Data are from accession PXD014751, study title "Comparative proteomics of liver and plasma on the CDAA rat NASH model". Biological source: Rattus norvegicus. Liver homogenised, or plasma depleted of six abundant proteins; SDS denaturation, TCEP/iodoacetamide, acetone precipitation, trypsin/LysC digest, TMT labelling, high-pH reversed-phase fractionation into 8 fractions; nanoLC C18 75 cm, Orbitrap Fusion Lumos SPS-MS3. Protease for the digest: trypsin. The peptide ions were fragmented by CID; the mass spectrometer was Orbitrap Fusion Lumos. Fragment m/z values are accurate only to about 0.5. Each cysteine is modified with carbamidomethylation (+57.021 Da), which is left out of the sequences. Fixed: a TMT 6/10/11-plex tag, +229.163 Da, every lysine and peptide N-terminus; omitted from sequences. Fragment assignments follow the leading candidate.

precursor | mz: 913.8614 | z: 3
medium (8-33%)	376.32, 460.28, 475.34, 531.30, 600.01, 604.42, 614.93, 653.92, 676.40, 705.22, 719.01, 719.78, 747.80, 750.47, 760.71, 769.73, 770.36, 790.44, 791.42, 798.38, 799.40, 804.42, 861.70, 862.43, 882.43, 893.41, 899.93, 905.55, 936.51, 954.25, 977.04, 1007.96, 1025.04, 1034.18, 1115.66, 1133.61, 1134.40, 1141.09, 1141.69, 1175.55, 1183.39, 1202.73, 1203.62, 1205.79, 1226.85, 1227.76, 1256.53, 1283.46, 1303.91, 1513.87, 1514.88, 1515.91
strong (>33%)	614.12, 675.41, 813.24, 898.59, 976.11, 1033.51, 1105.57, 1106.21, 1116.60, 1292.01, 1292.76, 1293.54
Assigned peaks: y1 (376.32), b2 (460.28), y2 (475.34), b3 (531.30), y3 (604.42), b8^2+ (614.12), y4 (675.41), y4 M+1 (676.40), b10^2+ (719.01), b11^2+ (769.73), y5 (790.44), b6 (798.38), b12^2+ (813.24), b13^2+ (861.70), y6 (905.55), y13^2+ (936.51), b16^2+ (1033.51), y17^2+ (1105.57), y8 (1115.66), b18^2+ (1133.61), y18^2+ (1141.09), y9 (1202.73), b8 (1226.85), b8 M+1 (1227.76), y12 (1513.87), y12 M+1 (1514.88)
Candidates, best first:
1. TEAPVAAKPLTSPLDDAEVK [firm, 99%]
Monoisotopic mass: 2738.5674 Da | Explained intensity: 47% | Bond coverage: 15 of 19 | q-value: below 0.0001 | From protein: Vesicle-associated membrane protein-associated protein B (Vapb, Q9Z269) | Organism: Rattus norvegicus | Measured neutral mass: 2738.562 Da | Order not fixed by the main ion series: T1-E2, P4-A6, P9-L10